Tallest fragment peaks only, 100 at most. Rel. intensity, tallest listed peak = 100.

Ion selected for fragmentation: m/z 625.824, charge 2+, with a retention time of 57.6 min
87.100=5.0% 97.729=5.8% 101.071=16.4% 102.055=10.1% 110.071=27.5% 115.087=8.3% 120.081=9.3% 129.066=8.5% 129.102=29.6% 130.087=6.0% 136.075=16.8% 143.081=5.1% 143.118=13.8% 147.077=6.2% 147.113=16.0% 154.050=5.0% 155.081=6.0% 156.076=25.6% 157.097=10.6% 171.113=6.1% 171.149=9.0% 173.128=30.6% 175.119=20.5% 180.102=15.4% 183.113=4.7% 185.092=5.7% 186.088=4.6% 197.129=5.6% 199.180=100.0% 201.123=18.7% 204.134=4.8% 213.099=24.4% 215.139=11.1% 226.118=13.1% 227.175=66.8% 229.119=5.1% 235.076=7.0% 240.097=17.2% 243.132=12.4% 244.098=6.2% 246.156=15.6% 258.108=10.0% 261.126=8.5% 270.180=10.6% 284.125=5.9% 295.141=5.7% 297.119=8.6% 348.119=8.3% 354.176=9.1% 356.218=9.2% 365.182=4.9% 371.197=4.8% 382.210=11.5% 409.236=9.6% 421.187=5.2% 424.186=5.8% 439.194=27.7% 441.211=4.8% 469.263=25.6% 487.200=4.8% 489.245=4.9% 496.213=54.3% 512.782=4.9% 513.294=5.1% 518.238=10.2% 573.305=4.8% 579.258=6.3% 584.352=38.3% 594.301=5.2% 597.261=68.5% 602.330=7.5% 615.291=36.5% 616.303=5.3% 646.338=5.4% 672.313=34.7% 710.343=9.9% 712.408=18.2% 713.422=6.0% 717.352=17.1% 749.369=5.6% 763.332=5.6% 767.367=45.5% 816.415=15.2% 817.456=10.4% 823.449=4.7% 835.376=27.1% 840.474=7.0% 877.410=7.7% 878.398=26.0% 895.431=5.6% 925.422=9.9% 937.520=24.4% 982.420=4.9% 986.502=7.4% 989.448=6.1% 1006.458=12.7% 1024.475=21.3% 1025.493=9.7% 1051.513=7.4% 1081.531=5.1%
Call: LLEQGITGPEGH (prob. 0.99)
Molecular formula: C54H87N15O19
Share of listed intensity explained: 41%
Backbone bonds with an ion: 9 of 11
Protein: Dihydropyrimidinase-related protein 4 (Dpysl4, O35098)
Protein positions: 212-223
Observed mass: 1249.633 Da
Residues whose order the peaks leave open: P9-E10
Peaks accounted for: a2 199.180; y6 597.261; b2 227.175; y5 496.213; y8 767.367; y4 439.194; Imm-H 110.071; y9-NH3 878.398; y1 156.076; y2 213.099; y10 1024.475; Imm-Q 101.071; y10-H2O 1006.458; Imm-E 102.055; y7 710.343; b3 356.218; y9-H2O 877.410; y6-H2O 579.258; int. GPE 284.125; y9 895.431; y8-H2O 749.369; y4-H2O 421.187

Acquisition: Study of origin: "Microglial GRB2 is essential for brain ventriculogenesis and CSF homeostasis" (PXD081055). The origin of the sample is Mus musculus. Whole brain lysed in RIPA, reduced, alkylated, chloroform/methanol precipitated, LysC/trypsin digested, C18 desalted; nanoLC (nanoACQUITY C18, 180 min gradient) on Q Exactive Plus, data-dependent top-20 HCD, label-free quantification. Recorded for this sample: material: whole brain; genotype: wild type (Grb2 fl/fl control). Proteins were subjected to digestion with trypsin. Measured on Q Exactive Plus (HCD).